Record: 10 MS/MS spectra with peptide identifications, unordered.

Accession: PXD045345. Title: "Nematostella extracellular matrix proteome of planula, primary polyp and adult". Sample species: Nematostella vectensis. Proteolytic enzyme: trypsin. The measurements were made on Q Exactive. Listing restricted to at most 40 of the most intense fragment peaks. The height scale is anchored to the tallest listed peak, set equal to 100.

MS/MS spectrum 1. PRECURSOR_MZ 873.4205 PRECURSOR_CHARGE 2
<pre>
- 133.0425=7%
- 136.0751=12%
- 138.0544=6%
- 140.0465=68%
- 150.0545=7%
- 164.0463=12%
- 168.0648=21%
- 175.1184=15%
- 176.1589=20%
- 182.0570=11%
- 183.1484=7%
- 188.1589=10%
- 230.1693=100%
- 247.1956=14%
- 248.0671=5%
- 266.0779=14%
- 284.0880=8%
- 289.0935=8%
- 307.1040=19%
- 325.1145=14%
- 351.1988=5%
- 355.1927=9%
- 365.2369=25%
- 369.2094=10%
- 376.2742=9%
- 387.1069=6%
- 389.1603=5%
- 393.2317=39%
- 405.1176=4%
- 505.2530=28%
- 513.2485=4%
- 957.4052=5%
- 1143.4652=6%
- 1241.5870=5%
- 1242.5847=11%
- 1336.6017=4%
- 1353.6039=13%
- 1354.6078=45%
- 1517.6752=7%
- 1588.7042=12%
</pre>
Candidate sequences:
  [+229.1629]-YPLGESYSDVC[+57.0215]AR (90%)
PTMs: a TMT 6/10/11-plex tag on the N-terminus and carbamidomethylation on C11 | Monoisotopic mass: 1744.8293 Da | Share of listed intensity explained: 41% | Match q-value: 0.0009 | Protein match: 6-phosphofructo-2-kinase domain-containing protein (NEMVEDRAFT_v1g172607, A7SNT5) | Organism: Nematostella vectensis | Order taken from the database: P2-L3, G4-E5, S6-D9, V10-A12
Annotation:
- intact tag, 230.1693
- b1+, 393.2317
- y4+, 505.2530
- a1+, 365.2369
- y1+, 175.1184
- y12+, 1353.6039
- Y immonium, 136.0751
- C(cam) immonium, 133.0425
- y10+, 1143.4652
- y8+, 957.4052
- b9+, 1241.5870
- y3-NH3+, 389.1603

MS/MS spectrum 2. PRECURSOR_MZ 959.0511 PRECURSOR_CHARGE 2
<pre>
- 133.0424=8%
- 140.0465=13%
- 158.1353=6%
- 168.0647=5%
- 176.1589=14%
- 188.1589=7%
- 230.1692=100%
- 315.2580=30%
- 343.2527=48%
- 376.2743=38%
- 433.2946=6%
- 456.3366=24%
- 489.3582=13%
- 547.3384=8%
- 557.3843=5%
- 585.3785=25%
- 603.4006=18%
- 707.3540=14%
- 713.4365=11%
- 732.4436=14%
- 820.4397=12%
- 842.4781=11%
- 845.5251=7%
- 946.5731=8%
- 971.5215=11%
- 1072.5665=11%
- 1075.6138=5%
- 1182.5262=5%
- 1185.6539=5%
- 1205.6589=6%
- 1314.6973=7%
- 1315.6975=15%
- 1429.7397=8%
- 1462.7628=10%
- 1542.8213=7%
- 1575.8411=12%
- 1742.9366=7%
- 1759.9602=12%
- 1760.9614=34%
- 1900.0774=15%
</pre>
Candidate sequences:
  [+229.1629]-ILEQEETIENLK[+229.1629] (99%)
PTMs: a TMT 6/10/11-plex tag on the N-terminus and a TMT 6/10/11-plex tag on K12 | Monoisotopic mass: 1916.0872 Da | Share of listed intensity explained: 66% | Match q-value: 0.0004 | Protein match: Uncharacterized protein (NEMVEDRAFT_v1g206837, A7S4V4) | Organism: Nematostella vectensis | Order taken from the database: none
Annotation:
- intact tag, 230.1692
- b1+, 343.2527
- y1+, 376.2743
- a1+, 315.2580
- b3+, 585.3785
- b2+, 456.3366
- y3+, 603.4006
- y9-NH3+, 1315.6975
- y4+, 732.4436
- y2+, 489.3582
- b5+, 842.4781
- b7+, 1072.5665
- b4+, 713.4365
- b6+, 971.5215
- y6+, 946.5731
- b9+, 1314.6973
- y5+, 845.5251
- y7+, 1075.6138
- b8+, 1185.6539
- a3+, 557.3843

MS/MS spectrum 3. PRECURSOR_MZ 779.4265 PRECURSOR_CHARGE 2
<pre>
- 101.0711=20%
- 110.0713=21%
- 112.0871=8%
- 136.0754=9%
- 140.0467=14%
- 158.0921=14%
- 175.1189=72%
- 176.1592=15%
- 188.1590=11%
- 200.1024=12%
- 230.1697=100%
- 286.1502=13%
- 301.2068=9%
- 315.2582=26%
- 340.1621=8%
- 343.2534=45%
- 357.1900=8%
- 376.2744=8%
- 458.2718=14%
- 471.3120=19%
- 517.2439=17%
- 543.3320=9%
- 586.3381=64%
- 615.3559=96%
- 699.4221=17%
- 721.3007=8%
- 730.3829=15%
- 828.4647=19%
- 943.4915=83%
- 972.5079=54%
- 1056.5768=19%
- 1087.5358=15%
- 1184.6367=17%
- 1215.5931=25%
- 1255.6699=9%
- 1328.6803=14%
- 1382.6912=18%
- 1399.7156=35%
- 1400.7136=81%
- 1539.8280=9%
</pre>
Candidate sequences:
  [+229.1629]-LQDLEDLQAQR (99%)
PTMs: a TMT 6/10/11-plex tag on the N-terminus | Monoisotopic mass: 1556.8361 Da | Share of listed intensity explained: 72% | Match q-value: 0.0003 | Protein match: Uncharacterized protein (NEMVEDRAFT_v1g246748, A7SQE6) | Organism: Nematostella vectensis | Order taken from the database: none
Annotation:
- intact tag, 230.1697
- y5+, 615.3559
- b6+, 943.4915
- y1+, 175.1189
- b3+, 586.3381
- y8+, 972.5079
- b1+, 343.2534
- a1+, 315.2582
- y10+, 1215.5931
- Q immonium, 101.0711
- b7+, 1056.5768
- b2+, 471.3120
- b5+, 828.4647
- b4+, 699.4221
- b8+, 1184.6367
- y6+, 730.3829
- y9+, 1087.5358
- y1-NH3+, 158.0921
- y2-NH3+, 286.1502
- internal QA, 200.1024
- b9+, 1255.6699
- R-NH3 immonium, 112.0871
- y3-NH3+, 357.1900

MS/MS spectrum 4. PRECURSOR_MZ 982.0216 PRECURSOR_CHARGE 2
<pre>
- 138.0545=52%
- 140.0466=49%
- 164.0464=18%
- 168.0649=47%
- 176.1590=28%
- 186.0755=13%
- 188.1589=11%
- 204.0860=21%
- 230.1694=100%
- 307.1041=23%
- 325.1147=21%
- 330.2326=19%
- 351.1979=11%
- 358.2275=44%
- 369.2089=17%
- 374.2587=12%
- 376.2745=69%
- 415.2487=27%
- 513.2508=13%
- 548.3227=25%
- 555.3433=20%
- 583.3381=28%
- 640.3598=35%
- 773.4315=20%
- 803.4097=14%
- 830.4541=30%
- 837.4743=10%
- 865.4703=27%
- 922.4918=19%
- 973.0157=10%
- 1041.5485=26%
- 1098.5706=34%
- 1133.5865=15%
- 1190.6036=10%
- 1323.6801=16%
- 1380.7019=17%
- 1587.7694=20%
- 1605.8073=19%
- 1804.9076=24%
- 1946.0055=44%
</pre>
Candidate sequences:
  [+229.1629]-QGPAGPQGPNGPQGDK[+229.1629] (99%)
PTMs: a TMT 6/10/11-plex tag on the N-terminus and a TMT 6/10/11-plex tag on K16 | Monoisotopic mass: 1962.0325 Da | Share of listed intensity explained: 62% | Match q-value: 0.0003 | Protein match: Uncharacterized protein (NEMVEDRAFT_v1g204742, A7S046) | Organism: Nematostella vectensis | Order taken from the database: P3-A4, P6-Q7, P9-N10, P12-Q13, G14-D15
Annotation:
- intact tag, 230.1694
- y1+, 376.2745
- b1+, 358.2275
- b5+, 640.3598
- y9+, 1098.5706
- y6+, 830.4541
- b4+, 583.3381
- b2+, 415.2487
- b7+, 865.4703
- y8+, 1041.5485
- y3+, 548.3227
- y5+, 773.4315
- b15+, 1587.7694
- a4+, 555.3433
- y15+, 1605.8073
- b8+, 922.4918
- a1+, 330.2326
- y12+, 1380.7019
- y11+, 1323.6801
- b10+, 1133.5865
- y15++, 803.4097
- a7+, 837.4743
- precursor-H2O++, 973.0157
- b11+, 1190.6036

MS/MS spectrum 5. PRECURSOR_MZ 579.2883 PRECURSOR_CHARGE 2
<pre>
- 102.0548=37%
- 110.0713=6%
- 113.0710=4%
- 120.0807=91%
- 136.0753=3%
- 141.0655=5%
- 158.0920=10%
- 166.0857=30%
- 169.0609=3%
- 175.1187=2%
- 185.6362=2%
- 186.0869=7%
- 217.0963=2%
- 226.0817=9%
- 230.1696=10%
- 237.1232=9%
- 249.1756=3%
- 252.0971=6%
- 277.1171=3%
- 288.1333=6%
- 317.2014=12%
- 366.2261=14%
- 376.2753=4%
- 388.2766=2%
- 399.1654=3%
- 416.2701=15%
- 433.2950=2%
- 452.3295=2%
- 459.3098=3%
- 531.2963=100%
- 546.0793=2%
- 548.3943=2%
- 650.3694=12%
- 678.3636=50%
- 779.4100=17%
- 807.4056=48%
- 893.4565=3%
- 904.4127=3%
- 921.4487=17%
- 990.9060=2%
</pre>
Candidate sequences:
  [+229.1629]-SVDFENAF (99%)
PTMs: a TMT 6/10/11-plex tag on the N-terminus | Monoisotopic mass: 1156.5603 Da | Share of listed intensity explained: 84% | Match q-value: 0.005 | Protein match: Gelsolin-like domain-containing protein (NEMVEDRAFT_v1g243391, A7S7K4) | Organism: Nematostella vectensis | Order taken from the database: none
Annotation:
- b3+, 531.2963
- F immonium, 120.0807
- b4+, 678.3636
- b5+, 807.4056
- E immonium, 102.0548
- y1+, 166.0857
- b6+, 921.4487
- a5+, 779.4100
- b2+, 416.2701
- b1+, 317.2014
- a4+, 650.3694
- intact tag, 230.1696
- internal NA-CO, 158.0920
- y2+, 237.1232
- internal NA, 186.0869
- internal FE, 277.1171
- a6+, 893.4565
- a2+, 388.2766

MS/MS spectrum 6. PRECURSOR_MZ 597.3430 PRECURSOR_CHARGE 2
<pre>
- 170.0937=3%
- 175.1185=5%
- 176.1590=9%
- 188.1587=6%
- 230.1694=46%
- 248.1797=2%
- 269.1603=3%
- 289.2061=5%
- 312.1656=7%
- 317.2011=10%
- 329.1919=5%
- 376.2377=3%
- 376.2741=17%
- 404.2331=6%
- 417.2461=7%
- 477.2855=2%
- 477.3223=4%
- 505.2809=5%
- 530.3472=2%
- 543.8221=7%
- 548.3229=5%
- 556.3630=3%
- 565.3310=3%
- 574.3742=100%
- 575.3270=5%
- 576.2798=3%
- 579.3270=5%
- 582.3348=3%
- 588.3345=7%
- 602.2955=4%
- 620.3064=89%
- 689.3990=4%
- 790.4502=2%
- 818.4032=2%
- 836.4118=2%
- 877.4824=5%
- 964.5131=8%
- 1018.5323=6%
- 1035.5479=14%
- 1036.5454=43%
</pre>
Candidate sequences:
  [+229.1629]-SSTDPTK[+229.1629] (99%)
PTMs: a TMT 6/10/11-plex tag on the N-terminus and a TMT 6/10/11-plex tag on K7 | Monoisotopic mass: 1192.6705 Da | Share of listed intensity explained: 67% | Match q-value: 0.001 | Protein match: Talin (NEMVEDRAFT_v1g159935, A7RL15) | Organism: Nematostella vectensis | Order taken from the database: none
Annotation:
- y3+, 574.3742
- b4+, 620.3064
- intact tag, 230.1694
- y1+, 376.2741
- b1+, 317.2011
- precursor-H2O++, 588.3345
- b2+, 404.2331
- y6+, 877.4824
- b3+, 505.2809
- a1+, 289.2061
- y2+, 477.3223
- y4+, 689.3990
- b4-H2O+, 602.2955
- a2+, 376.2377
- y3-H2O+, 556.3630
- b6+, 818.4032
- a3+, 477.2855
- y5+, 790.4502

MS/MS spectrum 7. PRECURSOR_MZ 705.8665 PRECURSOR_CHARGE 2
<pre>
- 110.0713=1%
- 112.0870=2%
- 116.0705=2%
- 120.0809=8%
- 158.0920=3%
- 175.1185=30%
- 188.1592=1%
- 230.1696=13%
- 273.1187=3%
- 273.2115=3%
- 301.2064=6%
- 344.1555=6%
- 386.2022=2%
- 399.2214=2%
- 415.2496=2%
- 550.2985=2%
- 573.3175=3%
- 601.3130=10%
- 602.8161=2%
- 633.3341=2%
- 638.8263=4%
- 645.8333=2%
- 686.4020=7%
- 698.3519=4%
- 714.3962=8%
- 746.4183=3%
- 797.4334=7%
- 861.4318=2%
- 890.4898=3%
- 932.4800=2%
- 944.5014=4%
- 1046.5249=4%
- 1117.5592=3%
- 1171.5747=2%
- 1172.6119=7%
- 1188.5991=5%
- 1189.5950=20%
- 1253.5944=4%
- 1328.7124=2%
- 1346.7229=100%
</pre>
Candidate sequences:
  [+229.1629]-ANGEIM[+15.9949]FLDR (99%)
PTMs: a TMT 6/10/11-plex tag on the N-terminus and oxidation on M6 | Monoisotopic mass: 1409.7176 Da | Share of listed intensity explained: 45% | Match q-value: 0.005 | Protein match: Uncharacterized protein (NEMVEDRAFT_v1g206837, A7S4V4) | Organism: Nematostella vectensis | Order taken from the database: G3-E4, F7-D9
Annotation:
- y1+, 175.1185
- intact tag, 230.1696
- b4+, 601.3130
- F immonium, 120.0809
- b5+, 714.3962
- b9-CH4SO+, 1172.6119
- a5+, 686.4020
- b6-CH4SO+, 797.4334
- b1+, 301.2064
- b7-CH4SO+, 944.5014
- y9-CH4SO+, 1046.5249
- y6-CH4SO+, 746.4183
- y2-NH3+, 273.1187
- y1-NH3+, 158.0920
- a1+, 273.2115
- a4+, 573.3175
- R-NH3 immonium, 112.0870
- b2+, 415.2496
- b6+, 861.4318
- y8-CH4SO+, 932.4800
- y5-CH4SO+, 633.3341
- y4+, 550.2985
- y3-NH3+, 386.2022

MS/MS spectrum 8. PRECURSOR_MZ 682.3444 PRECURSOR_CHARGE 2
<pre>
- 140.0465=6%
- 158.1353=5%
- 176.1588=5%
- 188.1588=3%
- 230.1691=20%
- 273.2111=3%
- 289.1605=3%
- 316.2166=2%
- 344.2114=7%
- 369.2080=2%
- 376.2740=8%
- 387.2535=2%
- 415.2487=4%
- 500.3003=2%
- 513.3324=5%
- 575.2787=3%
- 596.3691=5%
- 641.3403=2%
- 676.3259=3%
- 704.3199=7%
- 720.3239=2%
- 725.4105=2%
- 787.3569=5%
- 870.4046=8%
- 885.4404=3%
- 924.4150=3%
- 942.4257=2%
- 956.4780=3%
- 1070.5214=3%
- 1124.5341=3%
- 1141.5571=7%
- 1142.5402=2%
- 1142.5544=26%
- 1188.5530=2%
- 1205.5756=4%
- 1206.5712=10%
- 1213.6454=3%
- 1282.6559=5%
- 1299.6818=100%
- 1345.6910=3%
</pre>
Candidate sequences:
  [+229.1629]-NAC[+57.0215]EM[+15.9949]HK[+229.1629] (90%)
PTMs: a TMT 6/10/11-plex tag on the N-terminus, carbamidomethylation on C3, oxidation on M5 and a TMT 6/10/11-plex tag on K7 | Monoisotopic mass: 1362.6790 Da | Share of listed intensity explained: 28% | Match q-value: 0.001 | Protein match: Kazal-like domain-containing protein (NEMVEDRAFT_v1g215469, A7SPL6) | Organism: Nematostella vectensis | Order taken from the database: none
Annotation:
- intact tag, 230.1691
- y1+, 376.2740
- b4+, 704.3199
- b1+, 344.2114
- y2+, 513.3324
- y3-CH4SO+, 596.3691
- b5-CH4SO+, 787.3569
- b2+, 415.2487
- b6-CH4SO+, 924.4150
- a4+, 676.3259
- y6-CH4SO+, 956.4780
- b3+, 575.2787
- y5-CH4SO+, 885.4404
- a1+, 316.2166
- a2+, 387.2535
- y4-CH4SO+, 725.4105

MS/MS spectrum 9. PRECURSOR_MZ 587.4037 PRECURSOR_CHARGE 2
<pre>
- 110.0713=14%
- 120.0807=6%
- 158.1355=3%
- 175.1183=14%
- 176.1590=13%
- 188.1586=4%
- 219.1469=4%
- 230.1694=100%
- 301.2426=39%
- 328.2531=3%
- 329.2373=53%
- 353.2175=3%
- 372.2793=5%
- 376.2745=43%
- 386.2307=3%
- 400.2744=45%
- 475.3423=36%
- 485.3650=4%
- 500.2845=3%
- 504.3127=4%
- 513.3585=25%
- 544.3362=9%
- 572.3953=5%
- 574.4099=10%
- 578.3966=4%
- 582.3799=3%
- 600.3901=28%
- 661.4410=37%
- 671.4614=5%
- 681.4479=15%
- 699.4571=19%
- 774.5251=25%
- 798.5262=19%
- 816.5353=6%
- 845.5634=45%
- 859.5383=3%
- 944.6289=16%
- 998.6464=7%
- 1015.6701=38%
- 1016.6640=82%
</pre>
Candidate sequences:
  [+229.1629]-VALSVVK[+229.1629] (99%)
PTMs: a TMT 6/10/11-plex tag on the N-terminus and a TMT 6/10/11-plex tag on K7 | Monoisotopic mass: 1172.7898 Da | Share of listed intensity explained: 71% | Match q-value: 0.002 | Protein match: Malic enzyme (NEMVEDRAFT_v1g173675, A7SRZ0) | Organism: Nematostella vectensis | Order taken from the database: none
Annotation:
- intact tag, 230.1694
- b1+, 329.2373
- y6+, 845.5634
- b2+, 400.2744
- y1+, 376.2745
- a1+, 301.2426
- y4+, 661.4410
- y2+, 475.3423
- b4+, 600.3901
- y5+, 774.5251
- b3+, 513.3585
- b5+, 699.4571
- b6+, 798.5262
- b5-H2O+, 681.4479
- y3+, 574.4099
- a2+, 372.2793
- a5+, 671.4614
- a4+, 572.3953
- a3+, 485.3650
- precursor-H2O++, 578.3966
- b4-H2O+, 582.3799

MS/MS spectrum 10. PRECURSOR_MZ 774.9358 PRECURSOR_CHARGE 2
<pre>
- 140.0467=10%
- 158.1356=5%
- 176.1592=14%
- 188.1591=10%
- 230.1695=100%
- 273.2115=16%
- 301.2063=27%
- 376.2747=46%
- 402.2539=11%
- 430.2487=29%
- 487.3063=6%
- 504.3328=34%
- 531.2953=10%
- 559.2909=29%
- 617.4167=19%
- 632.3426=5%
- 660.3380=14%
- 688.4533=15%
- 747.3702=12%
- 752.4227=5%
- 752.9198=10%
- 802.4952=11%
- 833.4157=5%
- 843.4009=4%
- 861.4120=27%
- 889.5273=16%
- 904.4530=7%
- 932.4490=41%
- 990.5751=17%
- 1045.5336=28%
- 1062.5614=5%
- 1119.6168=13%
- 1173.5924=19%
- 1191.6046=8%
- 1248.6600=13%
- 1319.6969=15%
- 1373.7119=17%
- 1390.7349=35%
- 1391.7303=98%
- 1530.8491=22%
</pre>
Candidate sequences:
  [+229.1629]-AEETSNALQK[+229.1629] (99%)
PTMs: a TMT 6/10/11-plex tag on the N-terminus and a TMT 6/10/11-plex tag on K10 | Monoisotopic mass: 1547.8561 Da | Share of listed intensity explained: 69% | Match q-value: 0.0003 | Protein match: Uncharacterized protein (NEMVEDRAFT_v1g233305, A7SK16) | Organism: Nematostella vectensis | Order taken from the database: none
Annotation:
- intact tag, 230.1695
- y1+, 376.2747
- b7+, 932.4490
- y2+, 504.3328
- b2+, 430.2487
- b3+, 559.2909
- b8+, 1045.5336
- b1+, 301.2063
- b6+, 861.4120
- b9+, 1173.5924
- y3+, 617.4167
- y7+, 990.5751
- y6+, 889.5273
- a1+, 273.2115
- y4+, 688.4533
- b4+, 660.3380
- y8+, 1119.6168
- y9+, 1248.6600
- b5+, 747.3702
- y5+, 802.4952
- a2+, 402.2539
- a3+, 531.2953
- a7+, 904.4530
- y2-NH3+, 487.3063
- a6+, 833.4157
- a4+, 632.3426
- b6-H2O+, 843.4009